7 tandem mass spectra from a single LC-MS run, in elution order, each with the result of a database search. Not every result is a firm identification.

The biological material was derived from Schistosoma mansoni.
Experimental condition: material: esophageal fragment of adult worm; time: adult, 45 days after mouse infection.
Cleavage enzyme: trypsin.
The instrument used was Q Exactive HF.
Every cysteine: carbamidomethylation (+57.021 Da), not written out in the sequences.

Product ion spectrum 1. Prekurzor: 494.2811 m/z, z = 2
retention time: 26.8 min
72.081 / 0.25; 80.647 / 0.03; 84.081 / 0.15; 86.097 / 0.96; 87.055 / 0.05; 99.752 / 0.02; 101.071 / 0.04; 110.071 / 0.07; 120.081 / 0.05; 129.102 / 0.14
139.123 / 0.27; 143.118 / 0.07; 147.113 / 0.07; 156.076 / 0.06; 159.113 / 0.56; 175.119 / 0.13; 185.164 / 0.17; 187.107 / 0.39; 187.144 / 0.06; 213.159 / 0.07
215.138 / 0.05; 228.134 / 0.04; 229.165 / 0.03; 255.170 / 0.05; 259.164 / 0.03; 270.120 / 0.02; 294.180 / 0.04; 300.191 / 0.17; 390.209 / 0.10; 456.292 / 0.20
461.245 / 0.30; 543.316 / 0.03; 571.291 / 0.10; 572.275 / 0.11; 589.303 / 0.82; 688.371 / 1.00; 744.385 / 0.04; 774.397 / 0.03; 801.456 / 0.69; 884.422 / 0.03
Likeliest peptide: SVIVQATNR
P(correct): 99%
Modified residues: none
Formula: C41H74N14O14
Protein match: Uncharacterized protein (A0AA82MRD3)
Residues: 25-33
Peak labels:
72.081,V immonium
86.097,L/I immonium
87.055,N immonium
101.071,Q immonium
159.113,a2
175.119,y1
185.164,int(VI-CO)
187.107,b2
213.159,int(VI)
228.134,int(VQ)
300.191,b3
390.209,y3
461.245,y4
571.291,y5-H2O
572.275,y5-NH3
589.303,y5
688.371,y6
801.456,y7

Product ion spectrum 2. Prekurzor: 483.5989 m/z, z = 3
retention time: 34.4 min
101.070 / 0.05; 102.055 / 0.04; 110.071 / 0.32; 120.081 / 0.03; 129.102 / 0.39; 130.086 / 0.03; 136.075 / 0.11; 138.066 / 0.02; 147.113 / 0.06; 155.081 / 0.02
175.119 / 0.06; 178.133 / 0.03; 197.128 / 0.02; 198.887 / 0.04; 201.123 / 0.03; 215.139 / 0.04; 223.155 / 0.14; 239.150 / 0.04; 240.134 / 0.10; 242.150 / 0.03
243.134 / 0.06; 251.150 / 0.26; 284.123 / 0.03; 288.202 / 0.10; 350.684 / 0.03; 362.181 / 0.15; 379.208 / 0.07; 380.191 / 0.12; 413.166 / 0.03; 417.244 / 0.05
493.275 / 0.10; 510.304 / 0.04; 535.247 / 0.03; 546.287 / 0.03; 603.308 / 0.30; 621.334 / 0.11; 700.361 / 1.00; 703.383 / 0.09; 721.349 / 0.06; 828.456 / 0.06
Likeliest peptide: HLELQKPGEELR
P(correct): 99%
Modified residues: none
Formula: C63H105N19O20
Protein match: Rab GTPase domain-containing protein (A0A3Q0KDD7)
Residues: 50-61
Peak labels:
101.070,Q immonium
102.055,E immonium
110.071,H immonium
155.081,int(PG)
175.119,y1
215.139,int(LE-CO)
223.155,a2
242.150,int(LQ)
243.134,int(LE)
251.150,b2
284.123,int(PGE)
288.202,y2
350.684,y6++
362.181,b3-H2O
380.191,b3
413.166,int(PGEE)
417.244,y3
493.275,b4
546.287,y4
603.308,y5
621.334,b5
700.361,y6
828.456,y7

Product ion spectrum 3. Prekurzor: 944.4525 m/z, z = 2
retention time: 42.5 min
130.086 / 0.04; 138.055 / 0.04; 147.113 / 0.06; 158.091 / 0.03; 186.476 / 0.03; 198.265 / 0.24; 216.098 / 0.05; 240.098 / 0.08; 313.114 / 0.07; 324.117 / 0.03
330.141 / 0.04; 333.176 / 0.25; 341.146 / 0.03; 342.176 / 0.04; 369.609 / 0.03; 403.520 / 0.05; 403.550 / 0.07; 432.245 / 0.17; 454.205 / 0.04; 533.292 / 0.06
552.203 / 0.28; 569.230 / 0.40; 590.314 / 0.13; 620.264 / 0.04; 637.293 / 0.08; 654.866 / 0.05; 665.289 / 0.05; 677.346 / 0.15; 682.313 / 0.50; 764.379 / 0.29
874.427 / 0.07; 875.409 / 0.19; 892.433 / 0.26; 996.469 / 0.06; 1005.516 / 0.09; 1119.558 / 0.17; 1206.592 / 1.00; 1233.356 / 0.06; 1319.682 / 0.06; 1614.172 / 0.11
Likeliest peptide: [Gln->pyro-Glu]-QQTNNISNIQSSGTVGEK
P(correct): 99%
Modified residues: cyclisation to pyroglutamate on the N-terminus
Formula: C76H126N24O32
Peak labels:
130.086,y1-NH3
147.113,y1
216.098,int(TN)
240.098,b2
324.117,b3-NH3
330.141,int(TNN)
333.176,y3
341.146,b3
342.176,int(NNI)
432.245,y4
533.292,y5
552.203,b5-NH3
569.230,b5
590.314,y6
665.289,b6-NH3
677.346,y7
682.313,b6
764.379,y8
874.427,y9-H2O
875.409,y9-NH3
892.433,y9
996.469,b9
1005.516,y10
1119.558,y11
1206.592,y12
1319.682,y13

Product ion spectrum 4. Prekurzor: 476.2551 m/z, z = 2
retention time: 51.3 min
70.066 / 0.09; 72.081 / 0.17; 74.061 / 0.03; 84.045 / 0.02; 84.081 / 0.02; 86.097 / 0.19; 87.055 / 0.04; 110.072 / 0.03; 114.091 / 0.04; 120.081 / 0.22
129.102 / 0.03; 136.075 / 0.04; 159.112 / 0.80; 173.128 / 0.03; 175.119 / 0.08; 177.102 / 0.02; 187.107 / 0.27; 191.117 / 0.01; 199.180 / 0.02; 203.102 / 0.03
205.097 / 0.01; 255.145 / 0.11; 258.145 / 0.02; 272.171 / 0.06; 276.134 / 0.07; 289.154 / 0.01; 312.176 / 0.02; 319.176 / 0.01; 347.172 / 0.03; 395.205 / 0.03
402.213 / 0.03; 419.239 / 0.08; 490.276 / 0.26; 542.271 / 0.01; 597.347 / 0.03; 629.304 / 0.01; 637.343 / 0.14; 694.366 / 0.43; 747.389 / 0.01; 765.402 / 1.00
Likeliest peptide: SVAGFAFPR
P(correct): 99%
Modified residues: none
Formula: C45H66N12O11
Peak labels:
70.066,P immonium
72.081,V immonium
120.081,F immonium
159.112,a2
175.119,y1
177.102,int(GF-CO)
187.107,b2
205.097,int(GF)
255.145,y2-NH3
258.145,b3
272.171,y2
276.134,int(AGF)
319.176,y5++
347.172,int(AGFA)
402.213,y3-NH3
419.239,y3
490.276,y4
637.343,y5
694.366,y6
765.402,y7

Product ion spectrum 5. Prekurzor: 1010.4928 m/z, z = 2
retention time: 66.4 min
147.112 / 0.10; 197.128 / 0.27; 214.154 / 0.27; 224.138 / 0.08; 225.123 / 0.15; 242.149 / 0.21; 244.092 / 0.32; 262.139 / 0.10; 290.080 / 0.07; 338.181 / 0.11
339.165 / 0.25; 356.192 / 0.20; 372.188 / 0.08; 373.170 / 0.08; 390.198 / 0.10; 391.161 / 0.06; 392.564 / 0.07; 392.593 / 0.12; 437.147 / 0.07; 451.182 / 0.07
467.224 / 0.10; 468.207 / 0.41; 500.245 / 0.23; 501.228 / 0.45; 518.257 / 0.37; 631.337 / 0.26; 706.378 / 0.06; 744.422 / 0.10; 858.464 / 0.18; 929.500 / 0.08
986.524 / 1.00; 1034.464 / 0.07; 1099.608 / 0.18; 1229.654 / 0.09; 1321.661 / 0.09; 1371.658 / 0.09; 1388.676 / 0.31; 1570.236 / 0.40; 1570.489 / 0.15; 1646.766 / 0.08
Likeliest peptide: QLNEFCEIGANLIQQDK
P(correct): 99%
Modified residues: only the fixed ones
Formula: C86H138N24O30S
Peak labels:
147.112,y1
214.154,a2
224.138,b2-H2O
225.123,b2-NH3
242.149,b2
244.092,int(NE)
262.139,y2
290.080,int(CE)
338.181,b3-H2O
339.165,b3-NH3
356.192,b3
372.188,y3-H2O
373.170,y3-NH3
390.198,y3
391.161,int(NEF)
437.147,int(EFC)
467.224,b4-H2O
468.207,b4-NH3
500.245,y4-H2O
501.228,y4-NH3
518.257,y4
631.337,y5
744.422,y6
858.464,y7
929.500,y8
986.524,y9
1034.464,b8
1099.608,y10
1388.676,y12
1646.766,y14-H2O

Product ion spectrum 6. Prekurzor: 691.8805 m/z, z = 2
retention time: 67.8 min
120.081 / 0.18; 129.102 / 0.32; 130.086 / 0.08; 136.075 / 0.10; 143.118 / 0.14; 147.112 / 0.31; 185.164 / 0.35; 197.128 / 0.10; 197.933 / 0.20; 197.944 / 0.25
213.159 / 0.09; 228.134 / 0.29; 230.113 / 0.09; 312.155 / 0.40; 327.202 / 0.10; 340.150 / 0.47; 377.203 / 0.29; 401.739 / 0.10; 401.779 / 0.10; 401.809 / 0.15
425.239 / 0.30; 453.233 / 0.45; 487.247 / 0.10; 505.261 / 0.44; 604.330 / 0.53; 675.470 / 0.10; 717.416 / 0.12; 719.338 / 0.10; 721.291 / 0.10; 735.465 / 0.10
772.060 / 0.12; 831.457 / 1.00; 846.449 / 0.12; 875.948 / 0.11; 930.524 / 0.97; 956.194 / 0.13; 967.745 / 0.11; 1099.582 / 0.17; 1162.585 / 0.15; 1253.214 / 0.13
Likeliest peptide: [Gln->pyro-Glu]-QEVIVNIVQTEK
P(correct): 99%
Modified residues: cyclisation to pyroglutamate on the N-terminus
Formula: C61H103N15O21
Peak labels:
129.102,y1-H2O
130.086,y1-NH3
147.112,y1
185.164,int(VI-CO)
213.159,int(VI)
228.134,int(NI)
230.113,int(QT)
312.155,a3
327.202,int(IVN)
340.150,b3
377.203,y3
425.239,a4
453.233,b4
487.247,y4-H2O
505.261,y4
604.330,y5
717.416,y6
831.457,y7
930.524,y8

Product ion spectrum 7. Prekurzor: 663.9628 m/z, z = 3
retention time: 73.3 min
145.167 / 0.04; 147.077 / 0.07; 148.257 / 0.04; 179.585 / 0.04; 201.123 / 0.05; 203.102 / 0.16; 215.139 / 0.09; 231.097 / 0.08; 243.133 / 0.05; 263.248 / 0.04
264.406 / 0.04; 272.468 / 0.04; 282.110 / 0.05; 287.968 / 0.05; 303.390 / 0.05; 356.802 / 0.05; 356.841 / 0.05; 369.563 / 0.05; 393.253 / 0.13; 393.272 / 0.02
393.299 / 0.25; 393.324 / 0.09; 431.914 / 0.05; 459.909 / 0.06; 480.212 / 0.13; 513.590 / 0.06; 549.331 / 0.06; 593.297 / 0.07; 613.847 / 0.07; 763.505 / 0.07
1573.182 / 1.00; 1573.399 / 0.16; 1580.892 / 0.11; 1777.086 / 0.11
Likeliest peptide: TEFSSLEDAMNTALGM[Oxidation]EK
P(correct): 60%
Peak labels:
203.102,a2
231.097,b2
480.212,y4
593.297,y5